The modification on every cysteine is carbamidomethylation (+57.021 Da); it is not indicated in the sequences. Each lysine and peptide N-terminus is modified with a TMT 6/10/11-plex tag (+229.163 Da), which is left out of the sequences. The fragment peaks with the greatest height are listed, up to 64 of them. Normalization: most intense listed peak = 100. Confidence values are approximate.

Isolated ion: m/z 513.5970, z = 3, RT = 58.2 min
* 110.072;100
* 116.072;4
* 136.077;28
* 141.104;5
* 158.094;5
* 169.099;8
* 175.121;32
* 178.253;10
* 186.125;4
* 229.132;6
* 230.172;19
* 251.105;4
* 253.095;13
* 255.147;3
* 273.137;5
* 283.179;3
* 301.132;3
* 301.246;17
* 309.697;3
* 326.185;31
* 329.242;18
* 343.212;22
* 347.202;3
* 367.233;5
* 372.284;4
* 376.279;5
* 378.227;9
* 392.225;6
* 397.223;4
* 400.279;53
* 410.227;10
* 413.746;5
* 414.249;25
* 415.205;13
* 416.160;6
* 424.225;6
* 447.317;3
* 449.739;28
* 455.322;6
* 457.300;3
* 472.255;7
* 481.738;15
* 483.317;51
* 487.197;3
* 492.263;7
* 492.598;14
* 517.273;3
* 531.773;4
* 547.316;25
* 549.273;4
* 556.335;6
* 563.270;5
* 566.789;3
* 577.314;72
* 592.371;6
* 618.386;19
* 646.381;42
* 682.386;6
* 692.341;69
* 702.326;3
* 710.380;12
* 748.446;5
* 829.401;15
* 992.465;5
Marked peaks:
m/z 175.121: y1 +R
m/z 343.212: y3 +PA
m/z 414.249: y4 +A
m/z 577.314: y5 +Y
m/z 692.341: y6 +D
m/z 829.401: y7 +H
m/z 415.205: y7++
m/z 992.465: y8 +Y
m/z 329.242: b1 +V
m/z 400.279: b2 +A
m/z 547.316: b3 +M[Oxidation]
m/z 710.380: b4 +Y
m/z 424.225: b5++ +H
m/z 481.738: b6++ +D
m/z 563.270: b7++ +Y
m/z 158.094: y1-NH3
m/z 229.132: y2-NH3
m/z 326.185: y3-NH3
m/z 397.223: y4-NH3
m/z 483.317: b3-CH4SO
m/z 646.381: b4-CH4SO
m/z 301.246: a1
m/z 372.284: a2
m/z 682.386: a4
m/z 492.263: precursor-CH4SO+++
m/z 141.104: internal AP-CO
m/z 169.099: internal AP
m/z 253.095: internal HD
m/z 273.137: internal YH-CO
m/z 301.132: internal YH
m/z 416.160: internal YHD
m/z 487.197: internal HDYA
m/z 110.072: imm. H
m/z 136.077: imm. Y
m/z 230.172: tag ion
Candidates, best first:
1. VAM[Oxidation]YHDYAPAR | firm, 99%
Modifications: oxidation on M3 | Chemical formula: C66[13C]4H104N17[15N]O19S | Theoretical neutral mass: 1537.7550 Da | Share of listed intensity explained: 80% | Cleavages seen: 9 of 10 | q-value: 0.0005 | Protein: Molybdopterin oxidoreductase (Dhaf_4690, B8FXT6) | Position in protein: 373-383 | Species: Desulfitobacterium hafniense | Precursor neutral mass: 1537.769 Da | Stretches of unproven order: P9-A10

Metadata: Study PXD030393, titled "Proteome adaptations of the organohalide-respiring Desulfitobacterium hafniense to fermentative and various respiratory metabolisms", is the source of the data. Organism: Desulfitobacterium hafniense DCB-2. Conditions of this sample: strain: DCB-2; material: cells; extract: OFF-Gel peptide fraction; fraction: 09. Proteins were cut into peptides with trypsin. The mass spectrometer used was Orbitrap Fusion Lumos, with HCD as the fragmentation method.